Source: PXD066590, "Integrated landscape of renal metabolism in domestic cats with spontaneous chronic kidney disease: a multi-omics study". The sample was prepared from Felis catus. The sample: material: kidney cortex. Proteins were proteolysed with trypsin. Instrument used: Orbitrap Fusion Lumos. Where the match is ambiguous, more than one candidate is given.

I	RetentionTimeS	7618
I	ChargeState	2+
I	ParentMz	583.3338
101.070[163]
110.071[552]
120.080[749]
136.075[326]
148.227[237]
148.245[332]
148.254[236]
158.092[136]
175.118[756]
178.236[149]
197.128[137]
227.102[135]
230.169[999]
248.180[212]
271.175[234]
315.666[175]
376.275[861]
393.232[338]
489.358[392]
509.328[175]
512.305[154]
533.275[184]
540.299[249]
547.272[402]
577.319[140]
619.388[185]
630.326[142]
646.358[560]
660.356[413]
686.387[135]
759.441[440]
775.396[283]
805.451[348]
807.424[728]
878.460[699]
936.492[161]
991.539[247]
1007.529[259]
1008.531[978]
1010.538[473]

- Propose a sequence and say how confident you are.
  #1 [TMT6plex]-MGELFALR [very high, 99%]

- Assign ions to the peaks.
  120.08 is F immonium, 158.09 is y1-NH3, 175.12 is y1, 230.17 is whole tag, 271.18 is y2-NH3, 547.27 is b3, 619.39 is y5, 660.36 is b4, 805.45 is y7, 807.42 is b5, 878.46 is b6, 991.54 is b7

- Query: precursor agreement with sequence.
  +0.2 ppm, based on a calculated m/z of 583.3337.

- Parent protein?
  DUF155 domain-containing protein (RMND1, A0ABI7Y338), residues 353 to 360.